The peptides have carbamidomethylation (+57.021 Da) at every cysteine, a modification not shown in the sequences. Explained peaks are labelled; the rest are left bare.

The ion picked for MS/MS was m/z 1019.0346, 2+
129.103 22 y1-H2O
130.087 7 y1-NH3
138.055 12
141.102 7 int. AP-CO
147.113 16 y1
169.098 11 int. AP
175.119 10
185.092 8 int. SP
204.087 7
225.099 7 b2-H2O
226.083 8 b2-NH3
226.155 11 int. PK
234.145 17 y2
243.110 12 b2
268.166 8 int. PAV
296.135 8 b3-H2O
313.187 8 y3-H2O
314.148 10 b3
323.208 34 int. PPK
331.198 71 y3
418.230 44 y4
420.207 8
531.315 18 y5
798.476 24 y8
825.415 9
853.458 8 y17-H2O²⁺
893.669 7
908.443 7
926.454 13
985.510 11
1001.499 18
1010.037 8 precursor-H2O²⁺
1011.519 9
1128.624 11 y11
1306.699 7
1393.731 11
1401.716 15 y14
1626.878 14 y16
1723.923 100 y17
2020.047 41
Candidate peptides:
- QNAPPKGTDTQTPAVLSPSK (0.99)
Elemental formula: C87H145N25O31
Backbone bonds with an ion: 11 of 19
Protein: 28S rRNA (cytosine(4447)-C(5))-methyltransferase (NOP2, P46087)
Location: 716-735

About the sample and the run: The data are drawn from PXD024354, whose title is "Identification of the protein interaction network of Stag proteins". Material from Homo sapiens was analysed. The sample: strain: HCT116 RAD21-mAID-mClover OsTIR1; material: chromatin-bound protein immunoprecipitate. Enzyme: trypsin. MS/MS acquired on Q Exactive. Where isotope peaks gave a fragment's charge, it was converted to its singly charged m/z.